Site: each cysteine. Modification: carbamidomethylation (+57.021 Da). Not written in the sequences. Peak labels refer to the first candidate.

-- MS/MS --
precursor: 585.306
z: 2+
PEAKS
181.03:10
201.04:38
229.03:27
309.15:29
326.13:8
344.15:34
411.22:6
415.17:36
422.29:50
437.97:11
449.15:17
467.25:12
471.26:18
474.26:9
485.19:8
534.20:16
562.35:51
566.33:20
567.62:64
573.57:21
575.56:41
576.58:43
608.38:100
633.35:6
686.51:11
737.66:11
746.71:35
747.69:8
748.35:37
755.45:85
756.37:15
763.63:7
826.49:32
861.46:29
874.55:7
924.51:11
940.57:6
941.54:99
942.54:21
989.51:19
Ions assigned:
- 608.38: y4
- 941.54: y7
- 755.45: y5
- 562.35: b5
- 422.29: y3
- 576.58: precursor-H2O^2
- 201.04: a2
- 748.35: b6
- 415.17: b4
- 344.15: b3
- 826.49: y6
- 861.46: b7
- 309.15: y2
- 229.03: b2
- 942.54: y7 isotope
- 989.51: b8
- 471.26: y7^2
- 756.37: y5 isotope
- 924.51: y7-NH3
- 181.03: y1
- 326.13: b3-H2O
Peptide candidates:
- DIDAFWLQR(+6) - 99%
Molecular formula: C48[13C]6H78N14O15 | Theoretical neutral mass: 1168.5972 Da | Share of listed intensity explained: 71% | Backbone bonds with an ion: 7 of 8 | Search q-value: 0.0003 | Protein: U5 small nuclear ribonucleoprotein 200 kDa helicase (SNRNP200, O75643) | Protein positions: 262-270 | Organism: Homo sapiens | Order taken from the database: D1-I2

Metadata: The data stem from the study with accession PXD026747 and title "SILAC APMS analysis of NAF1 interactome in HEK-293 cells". Species sampled: Homo sapiens. Cleaved with trypsin. Data acquired on LTQ Orbitrap Elite. Fragment m/z values are accurate only to about 0.5.